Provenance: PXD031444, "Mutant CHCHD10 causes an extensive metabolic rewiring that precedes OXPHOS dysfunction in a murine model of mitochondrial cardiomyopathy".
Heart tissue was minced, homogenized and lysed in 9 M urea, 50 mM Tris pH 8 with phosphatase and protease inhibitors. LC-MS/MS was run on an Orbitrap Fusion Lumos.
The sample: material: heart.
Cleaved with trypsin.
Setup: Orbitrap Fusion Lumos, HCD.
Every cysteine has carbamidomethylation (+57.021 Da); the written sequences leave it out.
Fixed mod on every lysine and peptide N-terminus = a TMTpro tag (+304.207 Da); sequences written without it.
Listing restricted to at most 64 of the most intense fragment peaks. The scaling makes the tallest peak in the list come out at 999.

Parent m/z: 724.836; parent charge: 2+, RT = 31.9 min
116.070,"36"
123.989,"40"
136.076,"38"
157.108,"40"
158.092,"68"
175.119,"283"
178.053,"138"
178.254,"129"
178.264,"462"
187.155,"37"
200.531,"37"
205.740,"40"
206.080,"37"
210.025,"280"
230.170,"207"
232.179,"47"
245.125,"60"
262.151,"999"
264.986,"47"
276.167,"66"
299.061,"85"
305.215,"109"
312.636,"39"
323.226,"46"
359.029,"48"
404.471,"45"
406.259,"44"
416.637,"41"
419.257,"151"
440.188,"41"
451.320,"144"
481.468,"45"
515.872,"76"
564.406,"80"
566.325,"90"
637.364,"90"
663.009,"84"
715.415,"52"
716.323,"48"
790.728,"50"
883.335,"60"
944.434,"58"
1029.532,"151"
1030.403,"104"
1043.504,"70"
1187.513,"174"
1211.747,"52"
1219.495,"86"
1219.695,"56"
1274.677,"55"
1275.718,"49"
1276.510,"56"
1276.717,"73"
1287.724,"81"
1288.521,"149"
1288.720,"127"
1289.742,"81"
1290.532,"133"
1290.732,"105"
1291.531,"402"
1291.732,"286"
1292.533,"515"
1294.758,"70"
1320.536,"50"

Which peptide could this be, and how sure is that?
NFASCMGDSR
Reliability: 0.98

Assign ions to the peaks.
157.108 (y1-H2O+) | 158.092 (y1-NH3+) | 175.119 (y1+) | 245.125 (y2-NH3+) | 262.151 (y2+) | 305.215 (cleaved tag) | 419.257 (b1+) | 566.325 (b2+) | 637.364 (b3+) | 716.323 (p-NH3++) | 883.335 (y8+) | 1030.403 (y9+) | 1187.513 (b8+)

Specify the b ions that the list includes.
b1, b2, b3 and b8.